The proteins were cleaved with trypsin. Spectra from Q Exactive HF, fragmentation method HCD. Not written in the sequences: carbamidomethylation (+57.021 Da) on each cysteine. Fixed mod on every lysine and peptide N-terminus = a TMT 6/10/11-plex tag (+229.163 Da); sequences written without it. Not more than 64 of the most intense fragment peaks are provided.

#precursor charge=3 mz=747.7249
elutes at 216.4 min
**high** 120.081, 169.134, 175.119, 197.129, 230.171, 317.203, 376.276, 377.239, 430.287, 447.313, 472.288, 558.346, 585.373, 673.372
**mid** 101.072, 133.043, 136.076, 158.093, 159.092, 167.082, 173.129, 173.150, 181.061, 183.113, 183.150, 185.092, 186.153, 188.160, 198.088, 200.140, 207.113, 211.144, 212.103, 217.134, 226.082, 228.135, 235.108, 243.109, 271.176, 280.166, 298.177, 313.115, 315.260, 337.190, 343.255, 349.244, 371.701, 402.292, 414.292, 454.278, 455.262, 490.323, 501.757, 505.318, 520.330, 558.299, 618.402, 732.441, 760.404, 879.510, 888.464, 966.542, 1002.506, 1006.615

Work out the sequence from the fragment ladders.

The precursor at m/z 747.7249 with charge 3+ has a neutral mass of 2240.153 Da.

y ladder (C-terminus first), start = water + proton (19.018):
y1 175.119: +156.101 = R
y? 472.288: +297.169 = a gap, left open
y? 585.373: +113.085 = L/I
y? 732.441: +147.068 = F
y? 879.510: +147.069 = F
y? 966.542: +87.032 = S
Beyond the last y ion, up to the whole peptide (MH+): 1274.62 = a gap, left open

b fragments, read from the N-terminus, starting with one proton (1.007):
b1 317.203: +316.196 = S with the terminal +229.16
b2 430.287: +113.084 = L/I
b3 558.346: +128.059 = Q
b4 673.372: +115.026 = D
b5 760.404: +87.032 = S
b6 888.464: +128.060 = Q
b7 1002.506: +114.042 = N

From b 1002.506, y 966.542 and the neutral mass: 273.12 = maybe C(+57.02) + L/I, or S + W; order not shown

What the steps support is SLQDSQN<gap 273.12>SFFL<gap 297.169>R; they leave the rest open. L stands for leucine or isoleucine, which have the same mass.

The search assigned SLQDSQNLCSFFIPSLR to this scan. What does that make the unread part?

Gap 273.12 -> LC[Carbamidomethyl] (273.115)
Gap 297.169 -> PSL (297.169)
Calculated mass 2240.146 Da; observed 2240.153 Da.

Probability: 99%
Marked peaks:
175.119	y1
472.288	y4
585.373	y5
732.441	y6
879.510	y7
966.542	y8
317.203	b1
430.287	b2
558.346	b3
673.372	b4
760.404	b5
888.464	b6
1002.506	b7
158.093	y1-NH3
271.176	y2-NH3
454.278	y4-H2O
455.262	y4-NH3
228.135	y4-NH3 2+
402.292	a2
167.082	internal PS-H2O
183.150	internal IP-CO
185.092	internal PS
207.113	internal SF-CO
211.144	internal IP
235.108	internal SF
243.109	internal QN
280.166	internal IPS-H2O
298.177	internal IPS
101.072	imm. Q
120.081	imm. F
133.043	imm. C(cam)
230.171	tag ion